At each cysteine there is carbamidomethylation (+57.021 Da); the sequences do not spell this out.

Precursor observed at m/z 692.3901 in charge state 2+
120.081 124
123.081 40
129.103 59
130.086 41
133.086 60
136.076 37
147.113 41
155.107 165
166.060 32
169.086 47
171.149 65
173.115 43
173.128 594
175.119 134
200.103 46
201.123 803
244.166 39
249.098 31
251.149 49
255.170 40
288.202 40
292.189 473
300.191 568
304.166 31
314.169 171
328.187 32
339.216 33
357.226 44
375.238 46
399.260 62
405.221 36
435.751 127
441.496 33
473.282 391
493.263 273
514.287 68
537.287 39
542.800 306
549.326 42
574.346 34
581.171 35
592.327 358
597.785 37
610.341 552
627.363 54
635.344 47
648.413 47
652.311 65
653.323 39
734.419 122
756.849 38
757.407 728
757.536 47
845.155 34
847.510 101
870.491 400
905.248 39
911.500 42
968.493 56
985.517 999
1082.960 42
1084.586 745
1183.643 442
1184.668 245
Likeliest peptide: SIVVDLFHGQLR
How sure: 99%
Modifications: none; Calculated monoisotopic mass: 1382.7670 Da; Mass error: -1.0 ppm; Source protein: Ubiquitin carboxyl-terminal hydrolase 32 (USP32, Q8NFA0); Position in protein: 877-888
Labelled peaks: y8 (985.52), b2 (201.12), y9 (1084.59), y6 (757.41), a2 (173.13), b3 (300.19), y5 (610.34), y10 (1183.64), y7 (870.49), y4 (473.28), y10^2 (592.33), y9^2 (542.80), y8^2 (493.26), VVD internal (314.17), y1 (175.12), y7^2 (435.75), Imm-F (120.08), b5 (514.29), b4 (399.26), y8-17 (968.49), b6 (627.36), b8 (911.50), y2 (288.20), VDL internal (328.19)

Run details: The sample material stems from Homo sapiens. Sample details: run type: fraction series; strain: HEK293; material: cells; fraction: 19. For digestion, trypsin was used. Tandem mass spectra were obtained by HCD.